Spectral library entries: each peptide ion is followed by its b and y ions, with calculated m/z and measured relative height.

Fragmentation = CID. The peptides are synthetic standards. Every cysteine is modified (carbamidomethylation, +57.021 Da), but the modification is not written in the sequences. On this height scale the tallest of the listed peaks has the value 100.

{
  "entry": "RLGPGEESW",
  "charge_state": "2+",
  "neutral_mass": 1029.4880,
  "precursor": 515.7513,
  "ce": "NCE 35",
  "mz_values": [205.097, 270.192, 292.129, 327.214, 413.706, 421.172, 424.267, 481.288, 550.214, 607.236, 610.331, 704.289, 739.373, 761.310, 826.405],
  "intensity_values": [52, 19, 45, 15, 18, 13, 3, 5, 1, 1, 39, 14, 60, 20, 100],
  "assignment": ["y1", "b2", "y2", "b3", "b8^2", "y3", "b4", "b5", "y4", "y5", "b6", "y6", "b7", "y7", "b8"]
}

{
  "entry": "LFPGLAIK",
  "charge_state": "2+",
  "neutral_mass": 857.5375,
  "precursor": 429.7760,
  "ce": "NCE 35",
  "mz_values": [261.160, 598.392, 599.355],
  "intensity_values": [46, 100, 33],
  "assignment": ["b2", "y6", "b6"]
}

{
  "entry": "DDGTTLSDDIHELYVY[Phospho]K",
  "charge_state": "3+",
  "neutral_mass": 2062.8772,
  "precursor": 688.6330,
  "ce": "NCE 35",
  "mz_values": [231.061, 288.083, 326.641, 383.183, 389.130, 390.142, 447.704, 489.211, 490.178, 516.234, 572.776, 585.749, 603.262, 630.289, 650.270, 652.274, 706.812, 731.319, 765.358, 787.861, 805.321, 837.878, 838.384, 888.908, 894.401, 917.419, 920.348, 959.393, 974.932, 1031.460],
  "intensity_values": [4, 3, 2, 1, 9, 4, 1, 3, 6, 4, 17, 9, 15, 9, 5, 13, 1, 65, 4, 58, 3, 1, 100, 14, 2, 62, 4, 4, 1, 2],
  "assignment": ["b2", "b3", "y4^2", "y5^2", "b4", "y2", "y6^2", "y3", "b5", "y7^2", "y8^2", "b11^2", "b6", "y9^2", "b12^2", "y4", "b13^2", "y11^2", "y5", "y12^2", "b8", "b15^2", "y13^2", "y14^2", "y6", "y15^2", "b9", "b16^2", "y16^2", "y7"]
}

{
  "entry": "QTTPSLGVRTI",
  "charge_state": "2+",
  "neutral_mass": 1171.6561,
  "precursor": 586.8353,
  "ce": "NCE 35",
  "mz_values": [230.114, 233.150, 331.161, 389.251, 421.758, 472.282, 488.319, 521.288, 522.806, 545.341, 658.425, 745.457, 784.420, 842.509, 943.557],
  "intensity_values": [25, 10, 10, 65, 55, 25, 15, 25, 10, 100, 25, 5, 5, 65, 20],
  "assignment": ["b2", "y2", "b3", "y3", "y8^2", "y9^2", "y4", "b10^2", "y10^2", "y5", "y6", "y7", "b8", "y8", "y9"]
}

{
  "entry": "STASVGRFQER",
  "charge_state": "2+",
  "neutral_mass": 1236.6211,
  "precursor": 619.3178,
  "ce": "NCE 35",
  "mz_values": [175.119, 189.087, 260.124, 304.162, 330.177, 347.156, 368.198, 396.709, 432.220, 446.225, 467.741, 489.759, 503.246, 525.278, 532.262, 575.802, 579.289, 659.347, 735.390, 792.411, 806.416, 891.480, 934.474, 978.512, 1063.517],
  "intensity_values": [9, 6, 3, 15, 1, 12, 4, 6, 16, 12, 3, 16, 3, 21, 3, 9, 66, 25, 4, 6, 9, 1, 25, 3, 100],
  "assignment": ["y1", "b2", "b3", "y2", "b7^2", "b4", "y5^2", "y6^2", "y3", "b5", "b9^2", "y8^2", "b6", "y9^2", "b10^2", "y10^2", "y4", "b7", "y5", "y6", "b8", "y7", "b9", "y8", "b10"]
}

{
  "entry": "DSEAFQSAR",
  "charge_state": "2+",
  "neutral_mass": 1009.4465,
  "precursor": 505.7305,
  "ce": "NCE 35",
  "mz_values": [175.119, 203.066, 231.127, 246.156, 304.661, 332.109, 333.188, 340.180, 403.146, 404.701, 448.217, 461.247, 550.214, 608.315, 678.273, 679.352, 765.305, 808.395, 836.342],
  "intensity_values": [27, 8, 3, 14, 7, 14, 42, 4, 34, 30, 69, 100, 33, 85, 24, 64, 17, 17, 11],
  "assignment": ["y1", "b2", "y4^2", "y2", "y5^2", "b3", "y3", "y6^2", "b4", "y7^2", "y8^2", "y4", "b5", "y5", "b6", "y6", "b7", "y7", "b8"]
}

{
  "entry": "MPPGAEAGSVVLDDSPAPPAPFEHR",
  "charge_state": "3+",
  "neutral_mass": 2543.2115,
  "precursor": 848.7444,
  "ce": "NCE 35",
  "mz_values": [312.178, 326.153, 475.746, 559.791, 583.254, 603.307, 654.292, 660.820, 685.342, 756.379, 774.876, 798.345, 824.410, 853.432, 873.944, 897.413, 945.971, 950.484, 981.489, 996.482, 1021.521, 1046.011, 1081.529, 1109.566, 1118.574, 1158.566, 1185.557, 1205.606, 1207.093, 1224.593, 1320.633, 1339.620],
  "intensity_values": [2, 1, 16, 3, 2, 8, 1, 4, 4, 1, 1, 2, 2, 2, 5, 1, 4, 8, 4, 4, 1, 4, 4, 3, 2, 100, 2, 2, 6, 1, 1, 2],
  "assignment": ["y2", "b3", "y8^2", "y10^2", "b6", "y11^2", "b7", "y12^2", "y5", "y6", "y14^2", "b9", "y15^2", "y7", "y16^2", "b10", "y18^2", "y8", "y19^2", "b11", "y9", "y20^2", "y21^2", "b12", "y10", "y23^2", "b24^2", "y11", "y24^2", "b13", "y12", "b14"]
}

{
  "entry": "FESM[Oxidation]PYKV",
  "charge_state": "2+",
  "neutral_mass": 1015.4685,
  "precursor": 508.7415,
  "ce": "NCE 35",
  "mz_values": [246.181, 277.118, 364.150, 370.686, 409.245, 435.207, 450.202, 653.333, 740.365, 771.302, 869.407, 899.397],
  "intensity_values": [18, 39, 6, 4, 19, 3, 11, 6, 100, 31, 6, 9],
  "assignment": ["y2", "b2", "b3", "y6^2", "y3", "y7^2", "b7^2", "y5", "y6", "b6", "y7", "b7"]
}

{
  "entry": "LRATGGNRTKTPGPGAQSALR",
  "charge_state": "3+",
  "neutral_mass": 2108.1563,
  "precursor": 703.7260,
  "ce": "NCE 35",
  "mz_values": [270.192, 359.240, 400.225, 413.736, 428.735, 442.277, 446.272, 464.260, 477.262, 499.299, 527.786, 528.307, 556.320, 574.331, 578.831, 591.833, 627.357, 642.357, 645.368, 655.868, 670.363, 720.408, 732.905, 768.424, 777.429, 799.442, 805.940, 826.464, 832.453, 834.450, 856.464, 875.969, 884.974, 911.488, 920.493, 927.512, 953.516, 968.030, 1054.564, 1055.607, 1182.659, 1283.707],
  "intensity_values": [7, 2, 14, 12, 3, 4, 6, 3, 8, 1, 2, 9, 11, 7, 4, 1, 2, 11, 8, 11, 6, 4, 4, 8, 3, 17, 2, 6, 8, 12, 14, 6, 24, 36, 100, 3, 88, 42, 10, 7, 6, 8],
  "assignment": ["b2", "y3", "y8^2", "b8^2", "y9^2", "b4", "y4", "b9^2", "y10^2", "b5", "y11^2", "b10^2", "b6", "y5", "b11^2", "y12^2", "b12^2", "y13^2", "y6", "b13^2", "b7", "y14^2", "b15^2", "b16^2", "y15^2", "y8", "y16^2", "b8", "b17^2", "y17^2", "y9", "b18^2", "y18^2", "b19^2", "y19^2", "b9", "y10", "b20^2", "y11", "b10", "y12", "y13"]
}